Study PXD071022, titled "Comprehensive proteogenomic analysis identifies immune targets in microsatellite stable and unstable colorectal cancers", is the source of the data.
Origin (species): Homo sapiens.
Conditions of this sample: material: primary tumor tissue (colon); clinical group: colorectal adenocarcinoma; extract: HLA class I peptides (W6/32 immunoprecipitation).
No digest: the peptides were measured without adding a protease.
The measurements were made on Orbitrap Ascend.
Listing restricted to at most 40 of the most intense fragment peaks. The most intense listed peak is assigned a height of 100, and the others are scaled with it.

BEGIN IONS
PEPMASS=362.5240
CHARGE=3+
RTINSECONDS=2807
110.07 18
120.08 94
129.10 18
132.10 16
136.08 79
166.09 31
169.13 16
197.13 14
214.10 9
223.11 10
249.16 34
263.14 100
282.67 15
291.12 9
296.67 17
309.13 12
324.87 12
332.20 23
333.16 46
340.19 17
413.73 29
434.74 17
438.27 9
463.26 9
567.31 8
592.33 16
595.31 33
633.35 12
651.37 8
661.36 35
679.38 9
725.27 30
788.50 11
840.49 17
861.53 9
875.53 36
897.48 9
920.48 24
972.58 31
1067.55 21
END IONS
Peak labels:
y1: 166.09
y2: 223.11
y6++: 332.20
y7++: 413.73
b8: 920.48
imm. F: 120.08
imm. Y: 136.08
Sequences that fit:
  QMYGRKVGF, 0.99
Calculated mass: 1084.5488 Da; Matched intensity: 30%; Bond coverage: 4 of 8; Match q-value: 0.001; Protein: WW domain-binding protein 11 (WBP11, Q9Y2W2); Position in protein: 213-221; Neutral mass: 1084.550 Da; Order taken from the database: Q1-M2, G4-V7